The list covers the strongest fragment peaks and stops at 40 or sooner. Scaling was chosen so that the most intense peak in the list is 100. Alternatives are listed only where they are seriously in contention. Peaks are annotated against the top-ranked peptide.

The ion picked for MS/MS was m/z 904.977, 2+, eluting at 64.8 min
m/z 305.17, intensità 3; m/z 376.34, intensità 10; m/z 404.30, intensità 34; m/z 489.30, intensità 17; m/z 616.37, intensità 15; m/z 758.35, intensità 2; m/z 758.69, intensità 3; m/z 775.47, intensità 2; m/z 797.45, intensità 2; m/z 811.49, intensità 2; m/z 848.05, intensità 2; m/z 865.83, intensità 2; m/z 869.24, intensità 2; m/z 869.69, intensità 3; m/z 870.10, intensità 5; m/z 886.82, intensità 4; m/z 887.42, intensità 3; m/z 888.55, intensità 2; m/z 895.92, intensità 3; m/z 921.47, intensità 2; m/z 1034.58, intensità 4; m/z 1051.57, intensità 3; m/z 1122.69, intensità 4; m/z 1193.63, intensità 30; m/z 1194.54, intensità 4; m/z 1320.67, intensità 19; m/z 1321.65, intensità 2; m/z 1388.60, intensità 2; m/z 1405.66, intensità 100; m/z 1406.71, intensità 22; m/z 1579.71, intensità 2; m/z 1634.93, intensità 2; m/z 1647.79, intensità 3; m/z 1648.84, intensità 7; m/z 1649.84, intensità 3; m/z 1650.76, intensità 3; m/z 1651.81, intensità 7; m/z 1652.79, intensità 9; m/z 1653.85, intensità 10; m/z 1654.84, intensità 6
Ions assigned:
| m/z | ion |
|---|---|
| 1405.66 | y14 |
| 404.30 | b1 |
| 1193.63 | y12 |
| 1406.71 | y14 13C |
| 1320.67 | b10 |
| 489.30 | y5 |
| 616.37 | b3 |
| 376.34 | a1 |
| 1194.54 | y12 13C |
| 1122.69 | y11 |
| 1034.58 | b7 |
| 1051.57 | y10 |
| 895.92 | parent-H2O^2 |
| 775.47 | y8 |
| 1634.93 | b14 |
| 921.47 | b6 |
| 1388.60 | y14-NH3 |
| 1321.65 | b10 13C |
Suggested sequence: [TMTpro]-VPDAAYLNGDGSVAR
Confidence: 99%
Theoretical neutral mass: 1807.9389 Da | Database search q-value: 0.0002 | Protein's organism: Streptomyces formicae | Observed mass: 1807.939 Da | Order not shown by the fragments: P2-D3, N8-D10, G11-A14

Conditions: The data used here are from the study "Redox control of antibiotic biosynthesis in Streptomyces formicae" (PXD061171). The sample derives from Streptomyces formicae. Recorded for this sample: material: whole-cell biomass; medium: SFM agar; time: 5 days growth. The peptides result from digestion with trypsin. The mass spectrometer used was Orbitrap Eclipse, with CID as the fragmentation method. Fragment m/z values are accurate only to about 0.5.